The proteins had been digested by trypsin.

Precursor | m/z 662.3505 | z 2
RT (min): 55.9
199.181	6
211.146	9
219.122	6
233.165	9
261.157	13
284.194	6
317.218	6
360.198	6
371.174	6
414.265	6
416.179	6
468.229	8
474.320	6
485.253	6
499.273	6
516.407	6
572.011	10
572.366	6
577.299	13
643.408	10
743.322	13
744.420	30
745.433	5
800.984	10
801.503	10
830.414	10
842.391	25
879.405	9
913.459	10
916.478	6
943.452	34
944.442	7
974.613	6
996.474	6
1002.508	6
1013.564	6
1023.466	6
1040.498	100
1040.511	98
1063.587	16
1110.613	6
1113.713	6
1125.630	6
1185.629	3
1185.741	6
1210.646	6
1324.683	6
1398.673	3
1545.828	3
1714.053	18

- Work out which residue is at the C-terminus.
  R = arginine.

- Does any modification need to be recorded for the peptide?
  No, there is none to report.

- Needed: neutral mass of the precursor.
  In daltons, 1322.686, from (m/z − 1.00728) × 2.

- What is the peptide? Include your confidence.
    LGIPTVEEYFR	firm

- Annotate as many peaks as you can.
  y8	1040.511
y7	943.452
y6	842.391
y9++	577.299
y5	743.322
y3-NH3	468.229
y7 isotope	944.442
b3	284.194
y3	485.253
b9	1002.508
y10	1210.646
y8-NH3	1023.466

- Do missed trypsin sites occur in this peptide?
  No, none.